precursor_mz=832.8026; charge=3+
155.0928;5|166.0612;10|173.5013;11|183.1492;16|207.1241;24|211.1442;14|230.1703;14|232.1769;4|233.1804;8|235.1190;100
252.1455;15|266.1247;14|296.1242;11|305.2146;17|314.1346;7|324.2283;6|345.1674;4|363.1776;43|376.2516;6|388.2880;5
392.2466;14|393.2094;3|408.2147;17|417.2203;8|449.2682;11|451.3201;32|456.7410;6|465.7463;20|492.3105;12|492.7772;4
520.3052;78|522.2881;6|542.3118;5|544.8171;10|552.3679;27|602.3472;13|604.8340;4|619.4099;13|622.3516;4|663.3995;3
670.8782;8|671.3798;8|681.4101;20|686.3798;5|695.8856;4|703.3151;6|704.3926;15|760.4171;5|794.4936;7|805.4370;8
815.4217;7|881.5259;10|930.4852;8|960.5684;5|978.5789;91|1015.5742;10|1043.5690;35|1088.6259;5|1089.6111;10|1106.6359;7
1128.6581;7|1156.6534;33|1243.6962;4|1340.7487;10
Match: [TMTpro]-SGAPSEPLLPHQPSLETK[TMTpro] (prob. 0.99)
Elemental formula: C99[13C]14H184N24[15N]4O34
Mass error: -0.8 ppm
Explained intensity: 79%
Cleavages seen: 15 of 17
Neutral mass: 2495.386 Da
Residues whose order the peaks leave open: P4-S5, E6-P7
Matched peaks: 451.3201 (y1), 552.3679 (y2), 681.4101 (y3), 794.4936 (y4), 881.5259 (y5), 978.5789 (y6), 1106.6359 (y7), 1243.6962 (y8), 622.3516 (y8^2), 1340.7487 (y9), 670.8782 (y9^2), 392.2466 (b1), 449.2682 (b2), 520.3052 (b3), 704.3926 (b5), 930.4852 (b7), 1043.5690 (b8), 1156.6534 (b9), 695.8856 (b11^2), 663.3995 (y3-H2O), 960.5684 (y6-H2O), 1088.6259 (y7-H2O), 1089.6111 (y7-NH3), 544.8171 (y7-H2O^2), 1015.5742 (y16-H2O^2), 686.3798 (b5-H2O), 815.4217 (b6-H2O), 492.3105 (a3), 1128.6581 (a9), 183.1492 (int. PL-CO), 207.1241 (int. PH-CO), 211.1442 (int. PL), 235.1190 (int. PH), 266.1247 (int. HQ), 296.1242 (int. PSE-H2O), 314.1346 (int. PSE), 324.2283 (int. PLL), 363.1776 (int. PHQ), 305.2146 (tag ion), 671.3798 (y9^2 M+1)

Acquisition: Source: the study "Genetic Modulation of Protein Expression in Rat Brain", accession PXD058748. The sample comes from Rattus norvegicus. Whole brain lysed in urea, Lys-C and trypsin digestion, 11-plex or 16-plex TMT labelling, offline basic reversed-phase fractionation, acidic LC-MS/MS on Orbitrap Fusion. Recorded for this sample: material: whole brain. Enzyme used for proteolysis: trypsin. Which instrument and fragmentation? Orbitrap Fusion and HCD.